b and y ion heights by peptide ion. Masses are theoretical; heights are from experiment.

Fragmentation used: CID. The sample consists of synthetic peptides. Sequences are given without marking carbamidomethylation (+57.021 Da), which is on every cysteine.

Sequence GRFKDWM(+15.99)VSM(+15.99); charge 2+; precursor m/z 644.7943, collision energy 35
253.085	20 (y2)
352.154	8 (y3)
469.221	4 (b7^2)
489.293	16 (b4)
499.189	8 (y4)
518.755	24 (b8^2)
562.271	24 (b9^2)
604.320	100 (b5)
685.268	28 (y5)
790.399	12 (b6)
937.435	16 (b7)
1036.503	24 (b8)
1123.535	4 (b9)

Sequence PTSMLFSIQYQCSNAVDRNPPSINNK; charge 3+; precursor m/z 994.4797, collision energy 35
375.199	1 (y3)
417.180	5 (b4)
520.286	5 (y9^2)
530.264	9 (b5)
577.799	2 (y10^2)
627.333	2 (y11^2)
662.852	2 (y12^2)
672.367	3 (y6)
677.333	11 (b6)
719.873	4 (y13^2)
763.390	4 (y14^2)
764.365	5 (b7)
769.420	14 (y7)
843.405	11 (y15^2)
877.449	3 (b8)
883.463	2 (y8)
907.434	10 (y16^2)
1005.507	2 (b9)
1039.564	8 (y9)
1049.988	2 (b18^2)
1052.995	42 (y18^2)
1107.009	6 (b19^2)
1109.537	26 (y19^2)
1153.053	78 (y20^2)
1154.591	30 (y10)
1155.536	4 (b20^2)
1168.571	2 (b10)
1226.587	100 (y21^2)
1253.660	1 (y11)
1283.129	34 (y22^2)
1296.629	3 (b11)
1348.650	2 (y23^2)
1438.740	3 (y13)
1685.802	2 (y15)
1942.867	1 (b17)

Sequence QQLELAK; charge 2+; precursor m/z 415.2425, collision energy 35
147.113	15 (y1)
218.150	41 (y2)
257.124	7 (b2)
287.184	1 (y5^2)
331.234	100 (y3)
351.213	3 (y6^2)
460.277	77 (y4)
499.251	2 (b4)
573.361	47 (y5)
683.372	4 (b6)
701.419	3 (y6)

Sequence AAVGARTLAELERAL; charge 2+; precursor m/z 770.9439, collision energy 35
359.240	18 (y3)
370.208	2 (b5)
470.764	5 (b10^2)
488.283	7 (y4)
526.310	12 (b6)
527.306	5 (b11^2)
586.343	3 (y10^2)
591.828	3 (b12^2)
601.367	48 (y5)
621.862	3 (y11^2)
627.357	5 (b7)
650.373	5 (y12^2)
669.878	100 (b13^2)
699.907	5 (y13^2)
705.397	25 (b14^2)
730.409	13 (y6)
735.425	3 (y14^2)
740.441	15 (b8)
801.446	20 (y7)
811.478	13 (b9)
914.531	17 (y8)
940.521	68 (b10)
1015.578	28 (y9)
1053.605	20 (b11)
1182.648	43 (b12)

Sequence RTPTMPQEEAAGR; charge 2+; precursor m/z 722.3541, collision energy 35
258.156	10 (b2)
303.178	6 (y3)
355.209	10 (b3)
374.215	68 (y4)
429.209	6 (y8^2)
456.257	10 (b4)
471.229	3 (b8^2)
494.729	6 (y9^2)
503.257	71 (y5)
535.750	13 (b9^2)
571.269	16 (b10^2)
587.297	61 (b5)
593.780	10 (y11^2)
606.788	6 (b11^2)
632.300	10 (y6)
635.298	6 (b12^2)
644.304	6 (y12^2)
684.350	10 (b6)
760.358	23 (y7)
812.408	16 (b7)
857.411	84 (y8)
941.451	74 (b8)
988.452	19 (y9)
1070.494	84 (b9)
1089.499	6 (y10)
1141.531	19 (b10)
1186.552	100 (y11)
1212.568	23 (b11)
1269.589	61 (b12)
1287.600	65 (y12)

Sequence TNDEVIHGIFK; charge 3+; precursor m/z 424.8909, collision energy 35
216.098	16 (b2)
294.181	2 (y2)
301.176	10 (y5^2)
331.125	4 (b3)
357.719	17 (y6^2)
405.193	3 (b7^2)
407.265	43 (y3)
464.287	7 (y4)
471.774	16 (y8^2)
529.287	100 (y9^2)
559.236	1 (b5)
563.780	1 (b10^2)
586.309	44 (y10^2)
601.346	6 (y5)
714.430	4 (y6)
813.498	2 (y7)

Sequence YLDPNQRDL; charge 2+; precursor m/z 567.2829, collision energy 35
247.129	2 (y2)
277.155	35 (b2)
323.169	1 (y5^2)
371.696	8 (y6^2)
392.182	51 (b3)
403.230	8 (y3)
429.209	42 (y7^2)
444.222	4 (b7^2)
485.751	8 (y8^2)
489.234	5 (b4)
501.736	19 (b8^2)
531.289	10 (y4)
645.331	3 (y5)
731.336	4 (b6)
742.384	100 (y6)
857.411	99 (y7)
887.437	3 (b7)
970.495	3 (y8)

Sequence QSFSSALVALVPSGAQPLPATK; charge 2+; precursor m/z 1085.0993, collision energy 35
416.250	4 (y4)
626.387	5 (y6)
675.393	1 (y14^2)
721.352	1 (b7)
820.420	3 (b8)
882.504	1 (y9)
891.457	5 (b9)
969.536	2 (y10)
1004.541	10 (b10)
1021.070	1 (y21^2)
1066.589	100 (y11)
1103.609	9 (b11)
1165.658	28 (y12)
1278.742	13 (y13)
1349.779	19 (y14)
1415.753	1 (b15)
1448.847	6 (y15)
1543.812	4 (b16)
1561.931	2 (y16)
1753.948	4 (b18)

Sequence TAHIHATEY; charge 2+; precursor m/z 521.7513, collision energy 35
173.092	2 (b2)
182.081	10 (y1)
280.651	2 (b5^2)
310.151	11 (b3)
311.124	8 (y2)
316.169	2 (b6^2)
367.179	9 (y6^2)
412.171	5 (y3)
423.235	6 (b4)
431.214	100 (b8^2)
435.709	64 (y7^2)
471.227	4 (y8^2)
483.209	5 (y4)
560.294	15 (b5)
620.267	7 (y5)
631.331	16 (b6)
732.379	24 (b7)
733.352	19 (y6)
861.421	18 (b8)
870.410	9 (y7)